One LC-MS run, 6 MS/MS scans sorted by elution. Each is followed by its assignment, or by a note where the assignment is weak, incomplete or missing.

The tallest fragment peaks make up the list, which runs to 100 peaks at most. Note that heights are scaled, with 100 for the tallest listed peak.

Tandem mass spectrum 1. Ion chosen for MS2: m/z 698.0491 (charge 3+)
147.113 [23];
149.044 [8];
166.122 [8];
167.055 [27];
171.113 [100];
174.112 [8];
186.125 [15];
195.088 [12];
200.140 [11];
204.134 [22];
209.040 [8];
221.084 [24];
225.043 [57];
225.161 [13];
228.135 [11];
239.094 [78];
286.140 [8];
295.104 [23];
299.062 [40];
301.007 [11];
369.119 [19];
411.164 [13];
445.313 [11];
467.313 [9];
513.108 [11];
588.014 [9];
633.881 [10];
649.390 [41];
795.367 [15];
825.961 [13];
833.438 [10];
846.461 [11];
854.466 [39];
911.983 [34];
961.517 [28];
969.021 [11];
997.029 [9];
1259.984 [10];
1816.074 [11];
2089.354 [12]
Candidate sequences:
1. VAVDGHTDNRPIRSELKK(+57.02) [30%]
2. VAVDGHTDNRPIRSELK(+57.02)K [10%]
Measured neutral mass: 2091.125 Da
Matched peaks for the leading candidate: b2+ at 171.113, y1-H2O+ at 186.125, y1+ at 204.134, int AVD at 286.140, int DGHT at 411.164, y3+ at 445.313, y10++ at 649.390, b8+ at 795.367, y13++ at 825.961, y14++ at 854.466, y15++ at 911.983, y16++ at 961.517, y17++ at 997.029

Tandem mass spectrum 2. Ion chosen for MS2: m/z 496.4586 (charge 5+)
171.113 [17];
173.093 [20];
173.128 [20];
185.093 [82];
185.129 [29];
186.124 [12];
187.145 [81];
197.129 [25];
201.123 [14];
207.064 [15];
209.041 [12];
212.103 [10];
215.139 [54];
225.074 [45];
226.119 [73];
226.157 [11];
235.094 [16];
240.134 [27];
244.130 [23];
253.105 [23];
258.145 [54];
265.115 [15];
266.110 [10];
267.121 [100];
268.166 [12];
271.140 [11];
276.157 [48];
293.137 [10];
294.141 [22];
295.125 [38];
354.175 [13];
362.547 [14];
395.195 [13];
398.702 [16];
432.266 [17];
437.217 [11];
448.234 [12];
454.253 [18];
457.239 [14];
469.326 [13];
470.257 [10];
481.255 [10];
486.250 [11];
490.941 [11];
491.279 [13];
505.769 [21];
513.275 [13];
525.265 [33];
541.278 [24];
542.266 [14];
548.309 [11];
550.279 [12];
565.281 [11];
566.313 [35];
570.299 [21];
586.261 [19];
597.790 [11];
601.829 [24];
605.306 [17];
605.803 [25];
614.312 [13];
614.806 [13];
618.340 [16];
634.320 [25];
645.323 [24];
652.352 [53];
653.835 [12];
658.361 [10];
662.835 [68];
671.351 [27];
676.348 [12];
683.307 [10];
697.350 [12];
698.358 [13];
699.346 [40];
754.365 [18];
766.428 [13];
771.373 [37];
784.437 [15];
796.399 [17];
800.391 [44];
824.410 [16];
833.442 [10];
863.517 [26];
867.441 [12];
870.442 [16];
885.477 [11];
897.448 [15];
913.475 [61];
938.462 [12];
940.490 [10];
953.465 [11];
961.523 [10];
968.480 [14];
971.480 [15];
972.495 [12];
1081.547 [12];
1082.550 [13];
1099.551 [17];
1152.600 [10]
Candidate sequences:
1. LTLNRGEEPAAPQQTVHRSDEK isolated at M+2 [99%]
Modified residues: none; Measured neutral mass: 2477.257 Da (M+2 peak)
Matched peaks: a2+ at 187.145, b2-H2O+ at 197.129, b2+ at 215.139, int PAA at 240.134, y2-H2O+ at 258.145, y2+ at 276.157, int PQQ at 354.175, b8-H2O++ at 448.234, b8++ at 457.239, y8++ at 486.250, b9++ at 505.769, b10++ at 541.278, y9++ at 550.279, y10-H2O++ at 605.306, y10-NH3++ at 605.803, y10++ at 614.312, y5+ at 634.320, y11-H2O++ at 653.835, y11++ at 662.835, y12++ at 698.358, b7-H2O+ at 766.428, y6+ at 771.373, b7+ at 784.437, y7+ at 870.442, a8+ at 885.477, b8+ at 913.475, y8-H2O+ at 953.465, y8+ at 971.480, b10+ at 1081.547, b10+ 13C at 1082.550, y9+ at 1099.551, b11+ at 1152.600

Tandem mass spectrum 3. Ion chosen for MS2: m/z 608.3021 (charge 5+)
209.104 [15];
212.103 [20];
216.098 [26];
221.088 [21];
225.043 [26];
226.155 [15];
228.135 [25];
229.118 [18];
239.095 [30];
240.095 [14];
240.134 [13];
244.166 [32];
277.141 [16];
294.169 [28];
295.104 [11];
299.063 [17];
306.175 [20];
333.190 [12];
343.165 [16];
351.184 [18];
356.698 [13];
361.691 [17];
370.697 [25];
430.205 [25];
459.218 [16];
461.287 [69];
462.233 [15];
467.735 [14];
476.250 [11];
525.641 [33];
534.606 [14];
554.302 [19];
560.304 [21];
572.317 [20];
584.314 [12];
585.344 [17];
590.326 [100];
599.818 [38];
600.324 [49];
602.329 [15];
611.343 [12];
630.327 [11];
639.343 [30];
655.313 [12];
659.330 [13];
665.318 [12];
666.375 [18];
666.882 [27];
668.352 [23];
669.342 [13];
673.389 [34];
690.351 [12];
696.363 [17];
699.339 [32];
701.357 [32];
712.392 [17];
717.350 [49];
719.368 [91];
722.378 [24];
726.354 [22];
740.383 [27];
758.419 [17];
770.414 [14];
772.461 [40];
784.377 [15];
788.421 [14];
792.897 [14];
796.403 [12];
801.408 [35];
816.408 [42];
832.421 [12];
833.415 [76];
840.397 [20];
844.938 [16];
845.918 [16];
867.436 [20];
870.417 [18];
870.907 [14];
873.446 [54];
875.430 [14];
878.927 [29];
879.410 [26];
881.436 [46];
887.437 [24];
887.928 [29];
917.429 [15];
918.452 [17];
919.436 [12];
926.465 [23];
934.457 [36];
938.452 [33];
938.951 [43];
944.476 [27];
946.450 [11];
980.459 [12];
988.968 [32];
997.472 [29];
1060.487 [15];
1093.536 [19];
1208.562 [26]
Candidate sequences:
1. GGIDSARLSSVGYGDSRPAAANTNEEGRTK isolated at M+1 [90%]
Modified residues: none; Measured neutral mass: 3036.474 Da (M+1 peak)
Matched peaks: b3+ at 228.135, int PAA at 240.134, b4+ at 343.165, y6-H2O++ at 351.184, int DSAR at 430.205, y8-NH3++ at 459.218, y4+ at 461.287, y8++ at 467.735, y15+++ at 534.606, y5-H2O+ at 572.317, y5+ at 590.326, y19+++ at 665.318, y6-H2O+ at 701.357, y6+ at 719.368, b8+ at 770.414, y15-NH3++ at 792.897, y15++ at 801.408, y7+ at 833.415, y17-NH3++ at 878.927, y17++ at 887.437, y8-NH3+ at 917.429, b10-H2O+ at 926.465, y8+ at 934.457, b10+ at 944.476, y19-NH3++ at 988.968, y19++ at 997.472, b23-H2O++ at 1093.536

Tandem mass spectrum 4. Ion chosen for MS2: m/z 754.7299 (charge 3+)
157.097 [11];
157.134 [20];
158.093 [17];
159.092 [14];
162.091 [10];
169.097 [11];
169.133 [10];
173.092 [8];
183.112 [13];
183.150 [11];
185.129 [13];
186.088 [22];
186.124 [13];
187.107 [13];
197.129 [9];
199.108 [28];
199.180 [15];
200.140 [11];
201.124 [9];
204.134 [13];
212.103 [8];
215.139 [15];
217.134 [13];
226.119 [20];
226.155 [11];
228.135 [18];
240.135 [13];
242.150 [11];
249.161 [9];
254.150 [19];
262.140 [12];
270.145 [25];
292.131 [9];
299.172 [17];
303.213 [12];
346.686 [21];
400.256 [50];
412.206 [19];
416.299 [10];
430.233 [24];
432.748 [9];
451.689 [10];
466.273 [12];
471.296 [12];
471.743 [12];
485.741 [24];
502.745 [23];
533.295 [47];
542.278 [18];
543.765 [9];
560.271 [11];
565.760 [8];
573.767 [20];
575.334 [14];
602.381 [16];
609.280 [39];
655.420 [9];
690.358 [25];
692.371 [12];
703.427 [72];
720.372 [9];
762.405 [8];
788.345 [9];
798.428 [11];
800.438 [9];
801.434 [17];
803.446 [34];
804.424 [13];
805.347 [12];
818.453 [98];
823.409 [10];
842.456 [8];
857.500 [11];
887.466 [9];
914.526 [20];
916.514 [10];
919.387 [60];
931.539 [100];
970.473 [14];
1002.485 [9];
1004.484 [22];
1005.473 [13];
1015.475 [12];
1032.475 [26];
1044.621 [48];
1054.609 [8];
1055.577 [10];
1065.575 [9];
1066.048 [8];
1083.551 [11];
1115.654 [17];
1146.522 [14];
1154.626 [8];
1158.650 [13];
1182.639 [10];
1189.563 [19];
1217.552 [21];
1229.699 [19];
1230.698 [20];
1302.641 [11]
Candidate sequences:
1. MGNTRMNGGINALLDTWIRK isolated at M+1 [99%]
Modified residues: none; Measured neutral mass: 2261.168 Da (M+1 peak)
Matched peaks: imm(W) at 159.092, y3-NH3++ at 200.140, int GGI at 228.135, int INA at 299.172, y2+ at 303.213, y3+ at 416.299, b9-NH3++ at 451.689, y7++ at 466.273, b11++ at 573.767, y4+ at 602.381, b12++ at 609.280, y5+ at 703.427, y6-H2O+ at 800.438, y6-NH3+ at 801.434, b7+ at 805.347, y6+ at 818.453, y15-H2O++ at 842.456, b9+ at 919.387, y7+ at 931.539, a10+ at 1004.484, b10+ at 1032.475, y8+ at 1044.621, y19++ at 1065.575, y9+ at 1115.654, b11+ at 1146.522, a12+ at 1189.563, b12+ at 1217.552, y10+ at 1229.699, y10+ 13C at 1230.698

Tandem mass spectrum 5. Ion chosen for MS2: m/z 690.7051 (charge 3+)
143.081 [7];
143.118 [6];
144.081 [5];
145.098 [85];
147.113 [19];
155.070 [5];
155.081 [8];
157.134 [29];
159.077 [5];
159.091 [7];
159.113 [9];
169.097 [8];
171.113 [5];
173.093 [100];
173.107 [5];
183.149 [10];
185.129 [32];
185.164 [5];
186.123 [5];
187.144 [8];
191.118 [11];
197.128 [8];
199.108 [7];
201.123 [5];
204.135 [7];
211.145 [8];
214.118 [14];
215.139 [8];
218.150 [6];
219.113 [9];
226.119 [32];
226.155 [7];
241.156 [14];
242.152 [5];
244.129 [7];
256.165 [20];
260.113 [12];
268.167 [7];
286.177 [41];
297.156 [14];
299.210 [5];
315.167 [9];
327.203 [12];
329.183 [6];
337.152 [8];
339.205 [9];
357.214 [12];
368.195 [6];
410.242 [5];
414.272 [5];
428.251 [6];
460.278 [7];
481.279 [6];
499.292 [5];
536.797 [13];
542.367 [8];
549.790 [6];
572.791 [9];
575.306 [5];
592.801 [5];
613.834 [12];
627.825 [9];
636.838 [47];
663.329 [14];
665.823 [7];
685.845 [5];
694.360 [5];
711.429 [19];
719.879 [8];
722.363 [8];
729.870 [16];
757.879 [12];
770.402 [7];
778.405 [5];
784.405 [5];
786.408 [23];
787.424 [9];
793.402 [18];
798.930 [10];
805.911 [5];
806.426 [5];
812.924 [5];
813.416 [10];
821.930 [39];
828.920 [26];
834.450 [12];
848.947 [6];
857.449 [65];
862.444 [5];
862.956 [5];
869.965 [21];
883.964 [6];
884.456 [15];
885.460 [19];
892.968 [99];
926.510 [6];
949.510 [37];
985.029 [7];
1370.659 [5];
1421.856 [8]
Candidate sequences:
1. TAIAAALADAENRARDLT(+27.99)AK [90%]
Modified residues: formylation on T18; Measured neutral mass: 2069.093 Da
Matched peaks: int AA at 143.081, a2+ at 145.098, y1+ at 147.113, b2-H2O+ at 155.081, int AI-CO at 157.134, b2+ at 173.093, int AI at 185.129, y2-NH3+ at 201.123, int AAA at 214.118, y2+ at 218.150, int AIA at 256.165, b3-H2O+ at 268.167, b3+ at 286.177, int AIAA at 327.203, y3-H2O+ at 329.183, b4-H2O+ at 339.205, b4+ at 357.214, b5-H2O+ at 410.242, b5+ at 428.251, y4+ at 460.278, b6-H2O+ at 481.279, b6+ at 499.292, y9++ at 536.797, y5+ at 575.306, y10-NH3++ at 592.801, y11++ at 636.838, y13++ at 729.870, y14++ at 786.408, b16++ at 805.911, y15-H2O++ at 812.924, y15-NH3++ at 813.416, y15++ at 821.930, y16++ at 857.449, y17-H2O++ at 883.964, y17-NH3++ at 884.456, y17++ at 892.968, y18++ at 949.510, y19++ at 985.029, y12-NH3+ at 1370.659

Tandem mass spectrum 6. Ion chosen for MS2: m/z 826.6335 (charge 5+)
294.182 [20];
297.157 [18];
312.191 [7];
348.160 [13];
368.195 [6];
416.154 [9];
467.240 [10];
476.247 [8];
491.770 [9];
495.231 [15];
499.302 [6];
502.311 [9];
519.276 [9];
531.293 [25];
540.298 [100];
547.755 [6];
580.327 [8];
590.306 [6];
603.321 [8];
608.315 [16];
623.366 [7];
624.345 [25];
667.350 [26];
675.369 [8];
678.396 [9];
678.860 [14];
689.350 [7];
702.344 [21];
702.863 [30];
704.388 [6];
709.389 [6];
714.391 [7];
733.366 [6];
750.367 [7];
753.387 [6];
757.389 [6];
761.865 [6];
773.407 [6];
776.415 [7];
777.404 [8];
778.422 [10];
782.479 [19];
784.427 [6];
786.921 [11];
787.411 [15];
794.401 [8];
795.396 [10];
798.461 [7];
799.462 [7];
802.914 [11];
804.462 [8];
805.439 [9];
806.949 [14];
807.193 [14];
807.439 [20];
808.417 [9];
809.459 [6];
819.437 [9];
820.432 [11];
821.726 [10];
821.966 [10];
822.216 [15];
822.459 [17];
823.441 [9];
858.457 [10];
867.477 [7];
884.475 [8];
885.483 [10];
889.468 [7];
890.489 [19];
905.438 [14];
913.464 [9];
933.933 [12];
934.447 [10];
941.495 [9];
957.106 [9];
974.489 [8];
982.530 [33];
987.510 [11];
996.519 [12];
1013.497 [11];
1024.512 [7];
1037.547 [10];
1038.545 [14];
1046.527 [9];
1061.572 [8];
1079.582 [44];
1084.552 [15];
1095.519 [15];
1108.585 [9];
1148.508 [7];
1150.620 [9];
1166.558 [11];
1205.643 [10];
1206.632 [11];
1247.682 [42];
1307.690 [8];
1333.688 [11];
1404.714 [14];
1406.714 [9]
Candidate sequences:
1. LSM(+15.99)FLWENGAPTLPPVERVPDFPAQAPAPPGETVKSHK isolated at M+2 [85%]
Modified residues: oxidation on M3; Measured neutral mass: 4128.131 Da (M+2 peak)
Matched peaks: int PPV at 294.182, int PAQ at 297.157, int PTL at 312.191, b3+ at 348.160, int PAQA at 368.195, y9++ at 491.770, b4+ at 495.231, y4+ at 499.302, y10-H2O++ at 531.293, y10++ at 540.298, b5-H2O+ at 590.306, b5+ at 608.315, y12++ at 624.345, int PPVERV at 678.396, b6+ at 794.401, y8-H2O+ at 867.477, y25+++ at 884.475, y8+ at 885.483, b7-H2O+ at 905.438, y9+ at 982.530, y19++ at 987.510, y10-H2O+ at 1061.572, y10+ at 1079.582, b10-NH3+ at 1148.508, y11+ at 1150.620, y12+ at 1247.682

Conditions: Sampled organism(s): Nitrospira moscoviensis. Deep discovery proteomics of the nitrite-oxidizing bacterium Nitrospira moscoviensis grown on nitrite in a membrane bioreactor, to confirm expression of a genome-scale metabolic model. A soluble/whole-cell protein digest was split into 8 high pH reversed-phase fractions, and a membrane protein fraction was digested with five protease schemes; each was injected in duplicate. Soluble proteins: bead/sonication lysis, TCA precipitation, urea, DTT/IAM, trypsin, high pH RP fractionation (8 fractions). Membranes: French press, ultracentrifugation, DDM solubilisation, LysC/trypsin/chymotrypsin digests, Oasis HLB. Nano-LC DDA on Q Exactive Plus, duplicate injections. The sample: strain: M-1; genome: NZ_CP011801.1; material: cells; medium: NOB mineral salts medium with nitrite; setting: membrane bioreactor, steady state; extract: membrane protein fraction (DDM solubilised). The digest was prepared with trypsin.